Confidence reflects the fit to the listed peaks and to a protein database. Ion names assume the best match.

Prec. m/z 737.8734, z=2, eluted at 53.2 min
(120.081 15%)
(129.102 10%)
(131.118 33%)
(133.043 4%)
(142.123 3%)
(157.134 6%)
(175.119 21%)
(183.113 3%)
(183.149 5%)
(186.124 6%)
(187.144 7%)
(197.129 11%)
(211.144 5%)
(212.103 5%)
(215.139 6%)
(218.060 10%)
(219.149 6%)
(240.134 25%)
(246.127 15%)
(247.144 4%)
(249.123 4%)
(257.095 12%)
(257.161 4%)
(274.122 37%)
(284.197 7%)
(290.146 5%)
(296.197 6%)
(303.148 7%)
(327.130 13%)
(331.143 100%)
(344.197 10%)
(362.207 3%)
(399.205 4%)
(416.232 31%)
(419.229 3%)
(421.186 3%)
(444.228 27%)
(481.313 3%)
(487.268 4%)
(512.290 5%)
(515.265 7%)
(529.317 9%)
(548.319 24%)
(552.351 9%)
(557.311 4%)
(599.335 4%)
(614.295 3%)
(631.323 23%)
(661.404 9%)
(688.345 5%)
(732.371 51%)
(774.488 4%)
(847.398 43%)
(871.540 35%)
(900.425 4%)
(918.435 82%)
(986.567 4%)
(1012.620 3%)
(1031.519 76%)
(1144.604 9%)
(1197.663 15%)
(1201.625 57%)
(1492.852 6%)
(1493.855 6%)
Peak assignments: 175.12 [y1 +R], 290.15 [y2 +D], 421.19 [y3 +M], 631.32 [y5 +PL], 732.37 [y6 +T], 847.40 [y7 +D], 918.44 [y8 +A], 1031.52 [y9 +L], 1144.60 [y10 +L], 1201.63 [y11 +G], 274.12 [b2 +LC(+57.02)], 331.14 [b3 +G], 444.23 [b4 +L], 557.31 [b5 +L], 614.30 [y5-NH3], 900.43 [y8-H2O], 246.13 [a2], 303.15 [a3], 416.23 [a4], 529.32 [a5], 183.15 [int(PL-CO)], 211.14 [int(PL)], 218.06 [int(C(+57.02)G)], 284.20 [int(GLL)], 133.04 [immonium C(cam)]
ID: LC(+57.02)GLLADTPLMDR
Reliability: confident, 99%
Also possible: none close
PTMs: carbamidomethylation on C2
Chemical formula: C62H107N17O20S2
Calculated mass: 1473.7320 Da
Bond coverage: 10 of 12
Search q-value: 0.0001
Order not fixed by the main ion series: L1-C2, P9-L10
Apparently also in the isolation window: ITFVAGKPVVPNDPIIPYIR/3 at m/z 737.10, with 215.14 [b2], 362.21 [b3], 548.32 [y4], 661.40 [y5], 774.49 [y6], 871.54 [y7], 986.57 [y8], 1012.62 [b10], 1197.66 [y10], 1492.85 [y13]

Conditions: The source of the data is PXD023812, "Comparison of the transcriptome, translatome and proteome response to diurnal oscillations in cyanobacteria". Sample organism: Synechocystis sp. PCC 6803 substr. GT-I. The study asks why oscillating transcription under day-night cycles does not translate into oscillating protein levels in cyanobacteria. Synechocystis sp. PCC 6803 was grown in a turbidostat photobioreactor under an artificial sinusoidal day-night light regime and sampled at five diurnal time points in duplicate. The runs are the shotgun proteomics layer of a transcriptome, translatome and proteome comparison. Experimental condition: strain: PCC 6803 substrain GT-I; material: cells; medium: BG-11; setting: turbidostat photobioreactor, artificial day-night light regime, 7% CO2. Proteins were proteolysed with trypsin. These are HCD spectra acquired on Q Exactive HF.